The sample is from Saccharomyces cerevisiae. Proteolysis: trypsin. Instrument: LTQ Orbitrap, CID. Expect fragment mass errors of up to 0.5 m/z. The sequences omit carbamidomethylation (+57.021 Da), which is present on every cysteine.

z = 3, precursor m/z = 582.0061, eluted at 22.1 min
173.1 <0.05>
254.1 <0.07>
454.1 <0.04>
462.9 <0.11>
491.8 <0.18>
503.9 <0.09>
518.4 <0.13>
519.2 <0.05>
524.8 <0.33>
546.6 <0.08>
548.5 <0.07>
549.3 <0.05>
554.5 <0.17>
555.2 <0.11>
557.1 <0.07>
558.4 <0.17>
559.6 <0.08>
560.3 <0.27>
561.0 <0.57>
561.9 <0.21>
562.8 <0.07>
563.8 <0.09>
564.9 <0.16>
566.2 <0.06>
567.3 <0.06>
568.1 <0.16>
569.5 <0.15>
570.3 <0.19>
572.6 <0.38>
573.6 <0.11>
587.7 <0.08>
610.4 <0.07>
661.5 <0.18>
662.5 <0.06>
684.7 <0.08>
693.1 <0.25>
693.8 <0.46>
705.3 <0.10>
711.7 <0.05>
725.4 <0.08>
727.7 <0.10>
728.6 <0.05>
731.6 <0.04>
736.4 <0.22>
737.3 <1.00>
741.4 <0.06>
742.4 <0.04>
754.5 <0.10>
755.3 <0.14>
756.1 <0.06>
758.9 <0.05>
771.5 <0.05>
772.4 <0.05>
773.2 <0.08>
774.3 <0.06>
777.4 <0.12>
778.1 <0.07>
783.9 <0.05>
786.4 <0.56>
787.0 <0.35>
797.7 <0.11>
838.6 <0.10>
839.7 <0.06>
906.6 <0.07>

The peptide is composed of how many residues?
The peptide has 16 residues.

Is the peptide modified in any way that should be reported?
Yes. Modification list: a SILAC label on K7, a SILAC label on K9, oxidation on M12 and a SILAC label on K16.

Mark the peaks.
ion	m/z
y13++	737.3
y14++	786.4
y12++	693.8
y14+++	524.8
y13+++	491.8
b11++	568.1
y12+++	462.9
b15++	797.7
y7+	838.6
y10++	587.7
y6+	725.4
b9+	906.6
b3-H2O+	254.1
y5+	610.4
y7+ isotope	839.7
b2+	173.1

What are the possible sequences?
ATVSPDK[Label:2H(4)]AK[Label:2H(4)]LDM[Oxidation]IAQK[Label:2H(4)]
ID confidence: 0.99

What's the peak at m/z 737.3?
m/z 737.3: y13++, the last 13 residues (SPDKAKLDMIAQK), charge 2+.

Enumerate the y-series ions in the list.
y5, y6, y7, y10, y12, y13 and y14.

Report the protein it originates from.
Eukaryotic translation initiation factor 3 subunit A (RPG1, P38249), residues 890 to 905.

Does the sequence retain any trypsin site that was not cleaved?
Missed cleavages: none.